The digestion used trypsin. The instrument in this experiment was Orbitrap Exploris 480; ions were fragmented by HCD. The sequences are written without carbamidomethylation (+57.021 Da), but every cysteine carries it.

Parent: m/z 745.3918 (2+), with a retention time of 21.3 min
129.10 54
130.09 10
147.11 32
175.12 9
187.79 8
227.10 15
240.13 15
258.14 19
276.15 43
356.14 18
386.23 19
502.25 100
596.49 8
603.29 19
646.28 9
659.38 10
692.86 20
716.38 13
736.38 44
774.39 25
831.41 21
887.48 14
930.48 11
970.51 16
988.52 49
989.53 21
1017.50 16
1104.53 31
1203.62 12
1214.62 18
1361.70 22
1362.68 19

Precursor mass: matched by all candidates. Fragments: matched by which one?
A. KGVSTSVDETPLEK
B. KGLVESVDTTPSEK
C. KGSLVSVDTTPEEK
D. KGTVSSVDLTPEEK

The answer is KGTVSSVDLTPEEK, option D. b and y ion matches: 11 for A, 4 for B, 10 for C and 16 for D.

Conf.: very high, 99%
Peak labels: 502.25 = y4, 129.10 = y1-H2O, 988.52 = b10, 736.38 = precursor-H2O++, 276.15 = y2, 147.11 = y1, 1104.53 = y10, 774.39 = b8, 831.41 = y7, 603.29 = y5, 258.14 = y2-H2O, 386.23 = b4, 356.14 = int. PEE, 1214.62 = b12, 1017.50 = y9, 970.51 = b10-H2O, 227.10 = int. PE, 887.48 = b9, 716.38 = y6, 1203.62 = y11, 930.48 = y8, 130.09 = y1-NH3, 659.38 = b7